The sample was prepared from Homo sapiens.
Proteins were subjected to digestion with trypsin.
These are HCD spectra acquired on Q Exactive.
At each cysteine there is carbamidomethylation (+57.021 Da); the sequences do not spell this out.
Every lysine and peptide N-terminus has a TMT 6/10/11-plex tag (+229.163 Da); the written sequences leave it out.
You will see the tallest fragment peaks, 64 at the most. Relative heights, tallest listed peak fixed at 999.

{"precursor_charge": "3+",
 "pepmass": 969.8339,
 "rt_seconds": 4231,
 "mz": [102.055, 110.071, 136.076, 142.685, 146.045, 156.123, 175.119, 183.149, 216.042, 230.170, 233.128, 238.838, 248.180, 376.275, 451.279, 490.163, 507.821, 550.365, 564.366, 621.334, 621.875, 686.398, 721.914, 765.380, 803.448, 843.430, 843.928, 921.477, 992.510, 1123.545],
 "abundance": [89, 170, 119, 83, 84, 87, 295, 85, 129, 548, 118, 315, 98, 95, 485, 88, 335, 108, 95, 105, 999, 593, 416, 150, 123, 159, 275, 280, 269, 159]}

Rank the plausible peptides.
ANKEILDEAY(+79.97)VMAGVGSPYVSR (0.99)

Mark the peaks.
175.119 -> y1; 621.334 -> y5; 765.380 -> y7; 921.477 -> y9; 992.510 -> y10; 1123.545 -> y11; 451.279 -> b4(2+); 507.821 -> b5(2+); 564.366 -> b6(2+); 621.875 -> b7(2+); 686.398 -> b8(2+); 721.914 -> b9(2+); 843.430 -> b10(2+); 102.055 -> imm. E; 136.076 -> imm. Y; 216.042 -> imm. Y(ph); 230.170 -> whole tag; 843.928 -> b10(2+) iso1

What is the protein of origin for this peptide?
Receptor tyrosine-protein kinase erbB-2 (ERBB2, P04626), residues 763 to 784.

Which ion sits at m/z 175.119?
The annotation at m/z 175.119 is y1, which stands for the last residue (R), charge 1+.

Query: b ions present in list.
b4, b5, b6, b7, b8, b9 and b10.

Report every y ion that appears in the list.
y1, y5, y7, y9, y10 and y11.